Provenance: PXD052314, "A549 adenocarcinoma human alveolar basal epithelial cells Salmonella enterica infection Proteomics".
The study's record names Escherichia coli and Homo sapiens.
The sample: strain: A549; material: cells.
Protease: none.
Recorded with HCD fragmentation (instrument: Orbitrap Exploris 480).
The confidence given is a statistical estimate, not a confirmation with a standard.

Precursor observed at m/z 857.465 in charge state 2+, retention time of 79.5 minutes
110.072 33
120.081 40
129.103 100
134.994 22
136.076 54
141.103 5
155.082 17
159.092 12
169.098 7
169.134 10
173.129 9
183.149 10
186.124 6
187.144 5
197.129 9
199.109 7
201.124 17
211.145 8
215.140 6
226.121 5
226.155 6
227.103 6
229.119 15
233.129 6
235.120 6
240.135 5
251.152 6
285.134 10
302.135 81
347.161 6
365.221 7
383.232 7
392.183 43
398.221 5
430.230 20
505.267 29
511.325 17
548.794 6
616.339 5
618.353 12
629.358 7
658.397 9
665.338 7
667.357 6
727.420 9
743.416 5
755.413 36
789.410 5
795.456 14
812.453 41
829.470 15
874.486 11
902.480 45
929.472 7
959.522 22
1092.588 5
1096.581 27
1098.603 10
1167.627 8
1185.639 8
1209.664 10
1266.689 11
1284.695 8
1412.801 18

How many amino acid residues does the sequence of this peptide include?
Length: 15 residues.

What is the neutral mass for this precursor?
Subtract 1.00728 from the m/z and multiply the result by 2: 1712.915 Da.

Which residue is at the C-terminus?
That is glutamate (E).

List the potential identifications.
1. DLYLIHFPVSVKPGE (confidence 99%)

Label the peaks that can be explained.
302.135	y3
136.076	imm(Y)
902.480	b7
392.183	b3
812.453	y8
120.081	imm(F)
755.413	b6
110.072	imm(H)
505.267	b4
1096.581	y10
959.522	y9
430.230	y4
1412.801	b12
201.124	a2
511.325	internal PVSVK
155.082	internal PG
229.119	b2
618.353	b5
874.486	a7
1266.689	b11-H2O
285.134	internal HF
1209.664	y11
1098.603	b9
169.134	internal PV-CO
197.129	internal PV
727.420	a6
1284.695	b11
1167.627	b10-H2O
1185.639	b10
383.232	internal PVSV
226.155	internal KP
548.794	y10++
251.152	internal IH
743.416	y13++
616.339	y6
398.221	y8-NH3++

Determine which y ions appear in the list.
y3, y4, y6, y8, y9, y10, y11 and y13.